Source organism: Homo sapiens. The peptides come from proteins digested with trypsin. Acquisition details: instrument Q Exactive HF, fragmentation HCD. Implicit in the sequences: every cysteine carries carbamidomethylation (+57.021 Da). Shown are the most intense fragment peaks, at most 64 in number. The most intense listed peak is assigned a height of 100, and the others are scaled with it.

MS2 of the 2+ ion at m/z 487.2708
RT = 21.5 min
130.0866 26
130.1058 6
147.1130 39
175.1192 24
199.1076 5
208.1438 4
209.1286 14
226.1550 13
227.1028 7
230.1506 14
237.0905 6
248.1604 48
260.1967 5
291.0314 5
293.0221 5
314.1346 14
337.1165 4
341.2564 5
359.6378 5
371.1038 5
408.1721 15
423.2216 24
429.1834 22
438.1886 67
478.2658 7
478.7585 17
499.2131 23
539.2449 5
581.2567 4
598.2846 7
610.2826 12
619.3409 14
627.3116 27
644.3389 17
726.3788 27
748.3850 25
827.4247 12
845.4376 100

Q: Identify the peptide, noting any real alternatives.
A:
1) KPESNAVTK	99%

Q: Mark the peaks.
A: y1-NH3 = 130.09; y1 = 147.11; internal-PE-CO = 199.11; b2-H2O = 208.14; b2-NH3 = 209.13; b2 = 226.16; internal-PE = 227.10; y2-H2O = 230.15; y2 = 248.16; internal-PES = 314.13; y8^2 = 423.22; prec-H2O^2 = 478.27; prec-NH3^2 = 478.76; internal-PESNA = 499.21; b5-NH3 = 539.24; internal-PESNAV = 598.28; b6-NH3 = 610.28; y6 = 619.34; b6 = 627.31; b7 = 726.38; y7 = 748.39; b8 = 827.42; y8 = 845.44

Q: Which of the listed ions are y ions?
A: y1, y2, y6, y7 and y8.

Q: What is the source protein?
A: Microtubule-associated protein 4 (MAP4, P27816), residues 968 to 976.